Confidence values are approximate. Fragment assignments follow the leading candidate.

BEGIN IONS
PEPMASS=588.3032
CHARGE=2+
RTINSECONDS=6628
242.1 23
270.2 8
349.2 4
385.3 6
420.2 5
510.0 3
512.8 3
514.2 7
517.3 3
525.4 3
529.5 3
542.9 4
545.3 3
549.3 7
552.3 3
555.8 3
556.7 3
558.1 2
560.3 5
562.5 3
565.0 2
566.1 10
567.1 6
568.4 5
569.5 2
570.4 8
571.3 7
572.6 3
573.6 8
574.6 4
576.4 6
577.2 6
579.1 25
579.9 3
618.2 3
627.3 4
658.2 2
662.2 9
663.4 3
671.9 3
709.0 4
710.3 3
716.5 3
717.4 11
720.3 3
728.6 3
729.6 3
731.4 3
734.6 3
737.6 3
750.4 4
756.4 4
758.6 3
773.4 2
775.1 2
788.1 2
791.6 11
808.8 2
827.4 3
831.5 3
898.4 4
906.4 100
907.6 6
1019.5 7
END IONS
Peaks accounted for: 349.2: y3 +AMK, 420.2: y4 +A, 549.3: y5 +E, 662.2: y6 +I, 791.6: y7 +E, 906.4: y8 +D, 1019.5: y9 +I, 270.2: b2 +(cam)-VI, 385.3: b3 +D, 514.2: b4 +E, 627.3: b5 +I, 756.4: b6 +E, 827.4: b7 +A, 898.4: b8 +A, 773.4: y7-H2O, 242.1: a2, 579.1: p-H2O^2, 663.4: y6 13C, 907.6: y8 13C
Match: (cam)-VIDEIEAAMK
Match probability: 0.85
Other contenders: other (0.15)
Mods: carbamidomethylation on the N-terminus; Molecular formula: C50H86N12O18S; Theoretical neutral mass: 1174.5904 Da; Precursor mass error: +1.3 ppm; Bonds covered: 8 of 9; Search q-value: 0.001; From protein: Translation initiation factor IF-2 (infB, P17889); Position in protein: 602-611; Species: Bacillus subtilis; Residues the ladder does not order: M9-K10

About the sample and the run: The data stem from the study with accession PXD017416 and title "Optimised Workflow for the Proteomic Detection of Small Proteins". The sample under study is from Bacillus subtilis subsp. subtilis str. 168. The peptides result from digestion with trypsin. Dissociation method: CID. MS2 resolution: low (0.5 m/z tolerance).